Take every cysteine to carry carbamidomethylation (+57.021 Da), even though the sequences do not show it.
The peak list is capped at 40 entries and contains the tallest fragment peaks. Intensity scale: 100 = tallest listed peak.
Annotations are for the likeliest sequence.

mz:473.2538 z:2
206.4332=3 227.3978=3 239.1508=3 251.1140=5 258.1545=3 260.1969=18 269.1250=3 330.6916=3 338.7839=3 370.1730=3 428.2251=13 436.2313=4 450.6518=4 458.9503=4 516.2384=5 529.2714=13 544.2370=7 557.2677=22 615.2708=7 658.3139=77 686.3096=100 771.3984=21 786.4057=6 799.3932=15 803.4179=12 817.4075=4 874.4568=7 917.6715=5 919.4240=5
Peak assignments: b6 (686.3096), a6 (658.3139), b5 (557.2677), a7 (771.3984), y2 (260.1969), b7 (799.3932), a5 (529.2714), b4 (428.2251), y6 (803.4179), y7 (874.4568), int(EREE) (544.2370), y6-NH3 (786.4057)
Call: AAEREELK
Conf.: weak
Could also be: AAEREEIK (weak)
These differ only by I and L, which have the same mass.
Observed mass: 944.493 Da

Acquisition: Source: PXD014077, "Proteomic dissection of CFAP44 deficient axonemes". The sample was sourced from Leishmania mexicana MHOM/GT/2001/U1103. Recorded for this sample: strain: MHOM/GT/2001/U1103 Cas9 T7; material: flagellar skeletons (axonemes) of promastigotes; genotype: parental (Cas9 T7); extract: detergent- and salt-insoluble flagellar skeleton fraction. Digestion: trypsin. MS instrument: Q Exactive | fragmentation: HCD.